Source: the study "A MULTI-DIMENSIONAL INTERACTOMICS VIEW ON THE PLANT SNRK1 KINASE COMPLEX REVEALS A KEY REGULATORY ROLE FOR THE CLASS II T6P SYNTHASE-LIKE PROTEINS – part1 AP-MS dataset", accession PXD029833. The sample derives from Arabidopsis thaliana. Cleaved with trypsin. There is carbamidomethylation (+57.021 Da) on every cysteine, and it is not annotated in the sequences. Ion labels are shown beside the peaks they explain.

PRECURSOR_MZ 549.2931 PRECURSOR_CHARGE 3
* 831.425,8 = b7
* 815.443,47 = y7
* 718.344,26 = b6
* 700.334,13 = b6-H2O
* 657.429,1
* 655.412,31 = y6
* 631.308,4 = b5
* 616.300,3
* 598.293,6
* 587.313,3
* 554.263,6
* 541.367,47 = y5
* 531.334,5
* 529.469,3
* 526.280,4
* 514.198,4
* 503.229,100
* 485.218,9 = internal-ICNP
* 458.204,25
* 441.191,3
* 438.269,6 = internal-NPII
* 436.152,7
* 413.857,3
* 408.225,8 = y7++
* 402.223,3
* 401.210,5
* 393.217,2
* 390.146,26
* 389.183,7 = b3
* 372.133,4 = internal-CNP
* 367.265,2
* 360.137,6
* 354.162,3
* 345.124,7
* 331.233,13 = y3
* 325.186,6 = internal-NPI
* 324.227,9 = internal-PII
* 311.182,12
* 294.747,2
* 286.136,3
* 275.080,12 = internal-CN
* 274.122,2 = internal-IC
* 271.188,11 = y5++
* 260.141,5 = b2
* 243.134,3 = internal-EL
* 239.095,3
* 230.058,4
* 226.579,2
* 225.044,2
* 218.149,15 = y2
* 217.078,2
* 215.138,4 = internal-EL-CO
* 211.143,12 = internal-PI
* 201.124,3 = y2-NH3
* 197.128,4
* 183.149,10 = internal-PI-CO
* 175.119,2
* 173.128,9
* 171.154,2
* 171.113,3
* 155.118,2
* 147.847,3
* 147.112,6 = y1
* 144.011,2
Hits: {"MKELESICNPIIAK": 0.99}
Calculated monoisotopic mass: 1644.8579 Da
Precursor mass error: -0.3 ppm
Bond coverage: 10 of 13
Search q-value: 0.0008
Residues the ladder does not order: M1-K2, L4-E5, P10-I11